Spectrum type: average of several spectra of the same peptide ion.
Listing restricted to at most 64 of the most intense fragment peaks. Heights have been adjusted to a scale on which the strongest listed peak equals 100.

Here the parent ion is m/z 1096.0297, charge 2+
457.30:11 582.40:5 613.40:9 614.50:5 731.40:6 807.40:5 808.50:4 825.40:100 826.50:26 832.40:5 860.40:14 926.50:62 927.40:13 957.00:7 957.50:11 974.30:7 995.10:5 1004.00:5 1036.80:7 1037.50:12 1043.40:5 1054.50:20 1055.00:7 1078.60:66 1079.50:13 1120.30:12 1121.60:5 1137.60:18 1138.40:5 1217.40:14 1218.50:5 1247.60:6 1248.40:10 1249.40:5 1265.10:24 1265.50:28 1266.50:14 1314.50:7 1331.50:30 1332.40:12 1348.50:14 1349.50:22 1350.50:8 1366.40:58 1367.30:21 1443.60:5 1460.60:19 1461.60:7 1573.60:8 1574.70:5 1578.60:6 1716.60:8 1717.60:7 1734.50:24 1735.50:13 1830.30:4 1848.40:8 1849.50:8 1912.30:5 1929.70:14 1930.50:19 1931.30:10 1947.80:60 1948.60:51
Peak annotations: 457.30 y4; 613.40 y6 +GV; 825.40 y8 +PD; 926.50 y9 +T; 1054.50 y10 +Q; 1217.40 y11 +Y; 1331.50 y12 +N; 1460.60 y13 +E; 1573.60 y14 +L; 1004.00 y17++ +C[+57.0215]C[+57.0215]I; 731.40 b6; 860.40 b7 +E; 974.30 b8 +N; 1137.60 b9 +Y; 1265.50 b10 +Q; 1366.40 b11 +T; 1578.60 b13 +PD; 1734.50 b15 +GV; 1947.80 b17 +NV; 807.40 y8-H2O; 1037.50 y10-NH3; 1314.50 y12-NH3; 1443.60 y13-NH3; 995.10 y17-H2O++; 957.50 b8-NH3; 1120.30 b9-NH3; 1247.60 b10-H2O; 1248.40 b10-NH3; 1348.50 b11-H2O; 1349.50 b11-NH3; 1716.60 b15-H2O; 1929.70 b17-H2O; 832.40 a7; 614.50 y6 isotope; 826.50 y8 isotope; 927.40 y9 isotope; 1138.40 b9 isotope; 1218.50 y11 isotope; 1249.40 b10-NH3 isotope; 1266.50 b10 isotope; 1332.40 y12 isotope; 1350.50 b11-NH3 isotope; 1367.30 b11 isotope; 1461.60 y13 isotope; 1574.70 y14 isotope; 1735.50 b15 isotope
Match: ALC[+57.0215]C[+57.0215]ILENYQTPDGVNVPK
Estimated probability: 0.99
Modifications: carbamidomethylation on C3 and carbamidomethylation on C4; Monoisotopic mass: 2190.0449 Da; Explained intensity: 75%; Bond coverage: 11 of 18; Residues whose order the peaks leave open: A1-L2, C3-I5, P12-D13, G14-V15, N16-V17, P18-K19

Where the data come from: The specimen is from Schizosaccharomyces pombe. Fragmentation used: CID. Fragment m/z values are accurate only to about 0.5.